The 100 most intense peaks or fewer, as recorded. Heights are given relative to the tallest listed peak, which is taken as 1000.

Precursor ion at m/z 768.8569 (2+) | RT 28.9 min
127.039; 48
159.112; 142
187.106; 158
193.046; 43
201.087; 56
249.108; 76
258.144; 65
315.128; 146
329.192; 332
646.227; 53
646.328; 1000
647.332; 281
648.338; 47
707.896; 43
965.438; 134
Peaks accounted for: 329.192 y3 +PGR, 646.328 y6 +PGY, 965.438 y9 +GFD, 187.106 b2 +SV, 258.144 b3 +A, 159.112 a2, 201.087 internal AE, 315.128 internal AEN, 647.332 y6 M+1, 648.338 y6 M+2
Likeliest peptide: SVAENAGFDPGYPGR (90%)
Modified residues: none
Calculated mass: 1535.7005 Da
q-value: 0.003
Precursor neutral mass: 1535.699 Da

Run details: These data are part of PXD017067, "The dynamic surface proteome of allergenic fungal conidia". The study profiles surface-exposed and secreted proteins of allergenic fungal conidia by trypsin shaving, comparing the Aspergillus fumigatus surface proteome across growth temperatures and germination stages, and extends the comparison to Alternaria alternata, Penicillium rubens and Cladosporium herbarum. Digestion protease: trypsin. Which instrument? Q Exactive.